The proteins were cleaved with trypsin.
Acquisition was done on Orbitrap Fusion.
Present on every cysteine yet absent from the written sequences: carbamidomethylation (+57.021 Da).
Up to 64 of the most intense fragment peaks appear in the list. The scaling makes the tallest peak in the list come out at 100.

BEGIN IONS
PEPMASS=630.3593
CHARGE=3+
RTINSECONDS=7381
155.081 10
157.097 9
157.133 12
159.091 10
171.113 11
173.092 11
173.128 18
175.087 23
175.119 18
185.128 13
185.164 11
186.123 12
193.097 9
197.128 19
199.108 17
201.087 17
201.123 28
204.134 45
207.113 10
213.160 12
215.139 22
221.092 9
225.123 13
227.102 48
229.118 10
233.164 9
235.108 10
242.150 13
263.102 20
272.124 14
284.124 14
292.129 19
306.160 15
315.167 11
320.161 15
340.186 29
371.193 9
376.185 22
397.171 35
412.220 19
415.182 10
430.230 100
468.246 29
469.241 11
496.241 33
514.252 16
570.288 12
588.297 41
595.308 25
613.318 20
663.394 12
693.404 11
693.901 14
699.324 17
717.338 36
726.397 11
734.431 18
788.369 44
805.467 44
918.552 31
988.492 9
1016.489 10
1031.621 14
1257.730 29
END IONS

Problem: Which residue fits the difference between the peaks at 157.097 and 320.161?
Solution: Taking the difference yields 163.064, in agreement with tyrosine (Y), residue mass 163.063.

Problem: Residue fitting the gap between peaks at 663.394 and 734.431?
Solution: Delta = 71.037; match: alanine (A) (residue mass 71.037).

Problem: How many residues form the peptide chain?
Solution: The peptide has 18 residues.

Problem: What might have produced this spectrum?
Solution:
  VGYALGAPELIAAFNKVR [0.99]

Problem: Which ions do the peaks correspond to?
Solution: b2+ at 157.10, y1+ at 175.12, b3+ at 320.16, y5+ at 663.39, y13++ at 693.40, y13++ iso1 at 693.90, y6+ at 734.43, y7+ at 805.47, y8+ at 918.55, y11+ at 1257.73
Apparently also in the isolation window: ELGDVVLFDIAEGTPEGK (3+, m/z 630.32): y2+ at 204.13, b4+ at 415.18, y4+ at 430.23, b5+ at 514.25, y6+ at 588.30, b6+ at 613.32, y7+ at 717.34, b9+ at 988.49, y10+ at 1016.49